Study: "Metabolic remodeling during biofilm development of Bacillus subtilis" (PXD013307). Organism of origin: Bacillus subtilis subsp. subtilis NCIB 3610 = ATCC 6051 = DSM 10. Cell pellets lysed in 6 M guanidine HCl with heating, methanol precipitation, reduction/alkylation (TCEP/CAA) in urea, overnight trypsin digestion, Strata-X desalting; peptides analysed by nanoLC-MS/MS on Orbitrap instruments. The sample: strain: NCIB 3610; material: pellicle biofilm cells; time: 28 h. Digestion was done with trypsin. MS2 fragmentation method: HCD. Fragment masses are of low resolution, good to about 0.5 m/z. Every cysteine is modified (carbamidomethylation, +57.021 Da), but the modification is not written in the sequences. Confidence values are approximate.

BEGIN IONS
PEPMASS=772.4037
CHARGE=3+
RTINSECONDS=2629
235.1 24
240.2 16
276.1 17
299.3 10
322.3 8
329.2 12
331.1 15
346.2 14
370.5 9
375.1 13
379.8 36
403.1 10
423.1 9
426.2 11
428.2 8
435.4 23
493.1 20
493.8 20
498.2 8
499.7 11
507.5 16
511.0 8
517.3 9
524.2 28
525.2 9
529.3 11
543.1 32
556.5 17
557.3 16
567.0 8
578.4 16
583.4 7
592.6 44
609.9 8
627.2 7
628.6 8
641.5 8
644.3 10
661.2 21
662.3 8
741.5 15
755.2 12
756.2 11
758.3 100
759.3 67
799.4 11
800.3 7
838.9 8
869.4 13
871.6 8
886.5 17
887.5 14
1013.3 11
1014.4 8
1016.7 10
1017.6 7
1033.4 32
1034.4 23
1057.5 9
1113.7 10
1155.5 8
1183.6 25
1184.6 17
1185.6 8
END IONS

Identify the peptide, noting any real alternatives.
[Gln->pyro-Glu]-QKYPDREIVAVFQPHTFTR (99%)

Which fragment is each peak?
240.2 [b2+] | 276.1 [y2+] | 331.1 [y5++] | 375.1 [a3+] | 379.8 [y6++] | 403.1 [b3+] | 423.1 [y3+] | 507.5 [b8++] | 517.3 [y8++] | 524.2 [y4+] | 525.2 [y4+ isotope] | 567.0 [y9++] | 583.4 [b10-H2O++] | 592.6 [b10++] | 644.3 [y5-NH3+] | 661.2 [y5+] | 662.3 [y5+ isotope] | 758.3 [y6+] | 869.4 [y7-NH3+] | 886.5 [y7+] | 1013.3 [b8+] | 1014.4 [b8+ isotope] | 1033.4 [y8+] | 1034.4 [y8+ isotope] | 1155.5 [a10+] | 1183.6 [b10+] | 1184.6 [b10+ isotope]

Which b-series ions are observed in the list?
b2, b3, b8 and b10.

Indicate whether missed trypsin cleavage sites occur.
Cleavage was missed after K2 and R6, for a total of 2.

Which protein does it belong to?
UDP-N-acetylmuramate--L-alanine ligase (murC, P40778), residues 329 to 347.

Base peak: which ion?
Ion y6+ is the peak at m/z 758.3: the last 6 residues (PHTFTR), charge 1+.